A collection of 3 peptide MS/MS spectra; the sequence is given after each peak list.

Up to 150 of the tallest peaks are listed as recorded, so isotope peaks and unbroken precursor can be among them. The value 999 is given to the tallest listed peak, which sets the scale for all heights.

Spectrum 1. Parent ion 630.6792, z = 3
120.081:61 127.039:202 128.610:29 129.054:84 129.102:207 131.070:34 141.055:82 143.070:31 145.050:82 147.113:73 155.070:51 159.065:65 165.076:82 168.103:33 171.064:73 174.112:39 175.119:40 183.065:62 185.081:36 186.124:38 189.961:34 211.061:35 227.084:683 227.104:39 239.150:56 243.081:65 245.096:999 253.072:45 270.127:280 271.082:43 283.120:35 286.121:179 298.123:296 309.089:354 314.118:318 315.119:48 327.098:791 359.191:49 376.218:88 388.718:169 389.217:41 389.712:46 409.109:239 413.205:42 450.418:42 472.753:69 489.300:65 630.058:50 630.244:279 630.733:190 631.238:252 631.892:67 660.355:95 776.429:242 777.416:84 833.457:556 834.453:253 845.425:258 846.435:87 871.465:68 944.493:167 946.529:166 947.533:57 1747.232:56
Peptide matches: {"KQFGAQANVIGPW[Trp->Kynurenin]IQTK": 0.90}
Modified residues: oxidation to kynurenine on W13; Chemical formula: C86H136N24O24; Cleavages seen: 7 of 16; Organism: Homo sapiens; Residues the ladder does not order: K1-N8, P12-W13, Q15-T16
What each peak is: b2-H2O++ at 120.081 | y1-H2O at 129.102 | y1 at 147.113 | b2-H2O at 239.150 | y3-NH3 at 359.191 | y3 at 376.218 | y6++ at 388.718 | y6++ isotope at 389.217 | b9++ at 472.753 | y4 at 489.300 | y6 at 776.429 | y7 at 833.457 | y7 isotope at 834.453 | b8 at 845.425 | b8 isotope at 846.435 | b9 at 944.493 | y8 at 946.529 | y8 isotope at 947.533

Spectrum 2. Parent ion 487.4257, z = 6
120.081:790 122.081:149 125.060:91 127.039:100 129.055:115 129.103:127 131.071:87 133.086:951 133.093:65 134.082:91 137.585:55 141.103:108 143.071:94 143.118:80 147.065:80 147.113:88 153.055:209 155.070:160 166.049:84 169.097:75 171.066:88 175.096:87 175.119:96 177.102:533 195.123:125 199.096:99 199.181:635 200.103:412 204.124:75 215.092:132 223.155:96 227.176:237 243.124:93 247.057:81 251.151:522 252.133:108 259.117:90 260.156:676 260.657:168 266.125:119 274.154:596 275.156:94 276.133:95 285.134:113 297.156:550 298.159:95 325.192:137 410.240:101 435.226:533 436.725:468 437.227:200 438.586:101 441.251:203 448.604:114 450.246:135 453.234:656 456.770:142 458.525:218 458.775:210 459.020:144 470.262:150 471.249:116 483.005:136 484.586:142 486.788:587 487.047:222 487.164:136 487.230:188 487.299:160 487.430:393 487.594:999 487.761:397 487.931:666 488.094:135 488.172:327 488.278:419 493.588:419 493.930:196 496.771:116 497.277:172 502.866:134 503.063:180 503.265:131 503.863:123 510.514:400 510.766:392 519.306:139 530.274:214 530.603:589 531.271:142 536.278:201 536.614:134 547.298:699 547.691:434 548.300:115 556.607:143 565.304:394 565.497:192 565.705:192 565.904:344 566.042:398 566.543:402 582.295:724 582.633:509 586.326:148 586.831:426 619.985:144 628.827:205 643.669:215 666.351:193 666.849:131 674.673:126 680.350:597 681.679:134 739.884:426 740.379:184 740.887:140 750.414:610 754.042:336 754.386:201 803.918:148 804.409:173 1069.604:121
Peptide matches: {"PAQLHIGFQALHQFC[Carbamidomethyl]AQHGRPPRPR": 0.90}
Modified residues: carbamidomethylation on C15; Chemical formula: C130H199N45O31S; Cleavages seen: 12 of 24; Organism: Homo sapiens; Residues the ladder does not order: G7-Q9, A10-H12, A16-P24
What each peak is: imm(F) at 120.081 | a2 at 141.103 | b2 at 169.097 | y1 at 175.119 | b5++ at 274.154 | b3 at 297.156 | b3 isotope at 298.159 | b4 at 410.240 | int AQLH at 450.246 | y24^6 at 471.249 | parent-NH3^6 at 484.586 | parent^6 at 487.430 | parent^6 isotope at 487.594 | parent^6 2nd isotope at 487.761 | parent^6 3rd isotope at 487.931 | y12+++ at 493.588 | b9++ at 496.771 | a5 at 519.306 | b14+++ at 530.274 | y13+++ at 536.278 | y13+++ isotope at 536.614 | b5 at 547.298 | b5 isotope at 548.300 | y10++ at 586.326 | y11++ at 666.351 | y11++ isotope at 666.849 | y12++ at 739.884 | y19+++ at 754.042 | y13++ at 803.918

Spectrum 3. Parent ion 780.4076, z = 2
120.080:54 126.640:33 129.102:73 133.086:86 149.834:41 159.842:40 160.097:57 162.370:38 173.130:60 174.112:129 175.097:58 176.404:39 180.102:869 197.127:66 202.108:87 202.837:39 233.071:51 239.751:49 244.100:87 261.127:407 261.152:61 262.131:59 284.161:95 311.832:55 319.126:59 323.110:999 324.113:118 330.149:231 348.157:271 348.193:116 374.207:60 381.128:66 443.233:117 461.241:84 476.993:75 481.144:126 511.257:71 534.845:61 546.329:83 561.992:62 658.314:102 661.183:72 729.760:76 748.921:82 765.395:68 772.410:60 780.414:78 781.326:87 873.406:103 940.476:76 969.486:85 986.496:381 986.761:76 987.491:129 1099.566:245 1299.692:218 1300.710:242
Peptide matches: {"LM[Oxidation]SLIINTFYSNK": 0.99}
Modified residues: oxidation on M2; Chemical formula: C71H114N16O21S; Cleavages seen: 9 of 12; Cleavage: one end was not made by the enzyme; Residues the ladder does not order: L1-M2, N7-T8, N12-K13
What each peak is: imm(F) at 120.080 | y1-H2O at 129.102 | b2-CH4SO at 197.127 | b2 at 261.127 | y2 at 261.152 | b2 isotope at 262.131 | b3-CH4SO at 284.161 | b3-H2O at 330.149 | b3 at 348.157 | y3 at 348.193 | b4-H2O at 443.233 | b4 at 461.241 | y4 at 511.257 | y5 at 658.314 | y7 at 873.406 | y8-NH3 at 969.486 | y8 at 986.496 | y8 isotope at 987.491 | y9 at 1099.566 | y11 at 1299.692

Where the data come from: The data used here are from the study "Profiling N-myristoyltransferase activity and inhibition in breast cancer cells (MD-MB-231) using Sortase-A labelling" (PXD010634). In terms of species, the sample is from Homo sapiens. Protein digestion was performed with trypsin. Instrument used: Q Exactive. Fragmentation used: HCD.